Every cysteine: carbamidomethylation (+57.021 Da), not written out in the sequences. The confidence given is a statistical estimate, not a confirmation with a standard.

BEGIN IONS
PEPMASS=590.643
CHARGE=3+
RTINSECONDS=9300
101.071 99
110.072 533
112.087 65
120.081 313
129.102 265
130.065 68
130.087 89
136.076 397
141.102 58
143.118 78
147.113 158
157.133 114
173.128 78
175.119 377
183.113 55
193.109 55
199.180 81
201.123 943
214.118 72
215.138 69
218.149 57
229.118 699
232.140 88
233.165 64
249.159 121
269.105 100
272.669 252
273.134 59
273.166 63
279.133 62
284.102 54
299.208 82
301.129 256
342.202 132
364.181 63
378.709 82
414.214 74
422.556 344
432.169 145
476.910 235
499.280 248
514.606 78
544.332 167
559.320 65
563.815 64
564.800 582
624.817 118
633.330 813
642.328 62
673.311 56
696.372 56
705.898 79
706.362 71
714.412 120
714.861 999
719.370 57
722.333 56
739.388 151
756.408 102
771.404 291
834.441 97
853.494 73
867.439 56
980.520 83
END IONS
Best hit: DLIYHMLQPDVNRR
Reliability: near certain
PTMs: none; Formula: C77H124N24O22S; Theoretical neutral mass: 1768.9043 Da; Bonds covered: 8 of 13; Protein's organism: Homo sapiens; Measured neutral mass: 1768.907 Da
Fragment matches: 714.861 y11++ | 201.123 a2+ | 633.330 y10++ | 229.118 b2+ | 564.800 y9++ | 110.072 H immonium | 136.076 Y immonium | 175.119 y1+ | 771.404 y12++ | 301.129 YH internal | 272.669 y4++ | 499.280 y8++ | 476.910 y11+++ | 544.332 y4+ | 739.388 y6-NH3+ | 432.169 YHM internal | 342.202 b3+ | 624.817 y10-NH3++ | 756.408 y6+ | 269.105 HM internal | 101.071 Q immonium | 980.520 y8-NH3+ | 378.709 y6++ | 514.606 y12+++ | 414.214 IYH internal | 214.118 VN internal | 112.087 R-NH3 immonium | 642.328 b5+ | 273.134 YH-CO internal | 867.439 y7-NH3+

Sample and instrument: The origin of the sample is Homo sapiens. Conditions of this sample: material: ejaculated spermatozoa. The peptides result from digestion with trypsin. For these spectra the fragmentation method was HCD.